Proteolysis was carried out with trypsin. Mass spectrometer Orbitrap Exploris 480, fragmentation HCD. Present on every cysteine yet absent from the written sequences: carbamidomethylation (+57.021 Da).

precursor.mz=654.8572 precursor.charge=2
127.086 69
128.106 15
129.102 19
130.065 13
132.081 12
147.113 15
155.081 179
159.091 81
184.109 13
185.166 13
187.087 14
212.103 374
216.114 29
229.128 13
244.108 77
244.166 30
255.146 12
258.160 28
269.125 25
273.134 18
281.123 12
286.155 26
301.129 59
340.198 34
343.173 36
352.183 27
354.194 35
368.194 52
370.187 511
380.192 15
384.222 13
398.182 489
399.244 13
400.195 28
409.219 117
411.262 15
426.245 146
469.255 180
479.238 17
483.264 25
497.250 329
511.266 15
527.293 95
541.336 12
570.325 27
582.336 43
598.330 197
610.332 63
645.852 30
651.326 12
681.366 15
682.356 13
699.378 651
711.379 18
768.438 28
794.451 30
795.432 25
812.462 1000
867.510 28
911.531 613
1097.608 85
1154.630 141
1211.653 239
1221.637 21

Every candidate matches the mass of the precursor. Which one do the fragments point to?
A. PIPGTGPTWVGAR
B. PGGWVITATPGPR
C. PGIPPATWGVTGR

Answer B: PGGWVITATPGPR. Matched b and y ions stand at 1 for A, 15 for B and 3 for C.

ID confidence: almost certain
Matched peaks: 812.46 is y8, 699.38 is y7, 911.53 is y9, 370.19 is a4, 398.18 is b4, 212.10 is b3, 497.25 is b5, 1211.65 is y12, 598.33 is y6, 469.26 is a5, 155.08 is b2, 426.25 is y4, 1154.63 is y11, 409.22 is y4-NH3, 527.29 is y5, 1097.61 is y10, 159.09 is immonium W, 244.11 is int(GW), 127.09 is a2, 610.33 is b6, 301.13 is int(GGW), 582.34 is a6, 343.17 is int(GWV), 794.45 is y8-H2O, 645.85 is precursor-H2O++, 216.11 is int(GW-CO), 258.16 is int(WV-CO), 400.20 is int(GGWV), 286.16 is int(WV), 795.43 is y8-NH3, 711.38 is b7, 479.24 is b5-H2O, 681.37 is y7-H2O, 682.36 is y7-NH3, 184.11 is a3, 255.15 is y2-NH3